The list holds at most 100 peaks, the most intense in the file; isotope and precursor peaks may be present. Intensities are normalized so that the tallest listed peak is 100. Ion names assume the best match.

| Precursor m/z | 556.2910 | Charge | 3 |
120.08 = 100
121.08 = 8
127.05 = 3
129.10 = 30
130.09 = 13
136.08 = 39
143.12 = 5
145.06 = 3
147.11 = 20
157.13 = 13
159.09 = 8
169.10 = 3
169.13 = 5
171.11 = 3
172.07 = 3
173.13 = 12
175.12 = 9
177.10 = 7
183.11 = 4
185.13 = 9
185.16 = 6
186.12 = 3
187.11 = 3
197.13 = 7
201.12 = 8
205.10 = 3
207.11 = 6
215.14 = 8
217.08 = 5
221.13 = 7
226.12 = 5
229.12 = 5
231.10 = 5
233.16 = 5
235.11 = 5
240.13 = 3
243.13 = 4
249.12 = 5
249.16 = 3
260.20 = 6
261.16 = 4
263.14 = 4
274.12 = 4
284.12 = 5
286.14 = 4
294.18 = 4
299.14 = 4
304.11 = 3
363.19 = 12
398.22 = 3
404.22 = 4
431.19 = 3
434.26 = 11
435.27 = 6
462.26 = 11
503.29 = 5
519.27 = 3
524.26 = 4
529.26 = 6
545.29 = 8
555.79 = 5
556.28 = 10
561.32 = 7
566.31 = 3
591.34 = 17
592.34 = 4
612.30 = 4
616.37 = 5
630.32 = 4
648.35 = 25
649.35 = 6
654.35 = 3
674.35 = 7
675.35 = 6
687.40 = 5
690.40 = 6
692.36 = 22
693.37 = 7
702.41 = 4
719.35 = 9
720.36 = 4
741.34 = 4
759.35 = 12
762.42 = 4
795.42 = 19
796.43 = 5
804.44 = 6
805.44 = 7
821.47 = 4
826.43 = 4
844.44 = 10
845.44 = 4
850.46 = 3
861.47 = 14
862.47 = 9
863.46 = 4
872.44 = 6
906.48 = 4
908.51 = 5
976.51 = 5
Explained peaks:
* 147.11 = y1
* 363.19 = y3
* 462.26 = y4
* 561.32 = y5
* 648.35 = y6
* 795.42 = y7
* 398.22 = y7++
* 908.51 = y8
* 519.27 = y9++
* 529.26 = b5
* 759.35 = b7
* 872.44 = b8
* 129.10 = y1-H2O
* 130.09 = y1-NH3
* 226.12 = b2-H2O
* 612.30 = b6-H2O
* 741.34 = b7-H2O
* 844.44 = a8
* 286.14 = N[+0.9840]AV internal
* 120.08 = immonium F
* 121.08 = immonium F iso1
* 649.35 = y6 iso1
* 796.43 = y7 iso1
* 845.44 = a8 iso1
Peptide candidates:
1) DKN[+0.9840]AVTELFSVVSEK, probability 95%
Mods: deamidation on N3
Calculated monoisotopic mass: 1665.8461 Da
Precursor error: +3.0 ppm
Cleavages seen: 9 of 14
Measured neutral mass: 1665.851 Da
Residues the ladder does not order: D1-V5, S13-E14

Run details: The biological material was derived from Maribacter sp. MAR_2009_72. The sample: strain: MAR_2009_72 (DSM 29384); material: cells; medium: HaHa_100V with 0.3 g/L casamino acids; treatment: galactose; dose: 2 g/L; time: harvest at OD600 0.25. Proteins were digested with trypsin. Mass spectrometer: Q Exactive HF. Fragmentation method: HCD.